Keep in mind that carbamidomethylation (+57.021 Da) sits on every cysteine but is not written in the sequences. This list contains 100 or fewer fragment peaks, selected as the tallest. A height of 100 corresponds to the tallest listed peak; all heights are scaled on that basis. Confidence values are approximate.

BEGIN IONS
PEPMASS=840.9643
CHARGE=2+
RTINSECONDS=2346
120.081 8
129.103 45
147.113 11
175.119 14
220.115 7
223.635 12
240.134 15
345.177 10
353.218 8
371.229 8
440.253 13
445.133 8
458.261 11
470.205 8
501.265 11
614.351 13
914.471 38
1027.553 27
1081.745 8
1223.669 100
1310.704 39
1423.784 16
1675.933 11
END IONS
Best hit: KELSPVLTSEVHSVR
Assignment confidence: 0.90
Monoisotopic mass: 1679.9206 Da
Share of listed intensity explained: 66%
Source protein: Integrator complex subunit 13 (IntS13, Q8QZV7)
Residues: 224-238
Neutral mass: 1679.914 Da
Order not fixed by the main ion series: K1-E2, P5-V6, T8-V14
Assignments: 175.119: y1; 240.134: b2-H2O; 353.218: b3-H2O; 371.229: b3; 440.253: b4-H2O; 458.261: b4; 914.471: y8; 1027.553: y9; 1223.669: y11; 1310.704: y12; 1423.784: y13

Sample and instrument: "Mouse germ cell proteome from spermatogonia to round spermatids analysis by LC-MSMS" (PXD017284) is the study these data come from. Material from Mus musculus was analysed. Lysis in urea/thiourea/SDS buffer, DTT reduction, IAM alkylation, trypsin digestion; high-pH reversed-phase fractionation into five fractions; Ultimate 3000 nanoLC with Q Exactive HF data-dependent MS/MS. Conditions of this sample: material: male germ cells; fraction: fraction 3. The sample was digested using trypsin. Spectra were acquired by HCD fragmentation; the instrument was Q Exactive HF.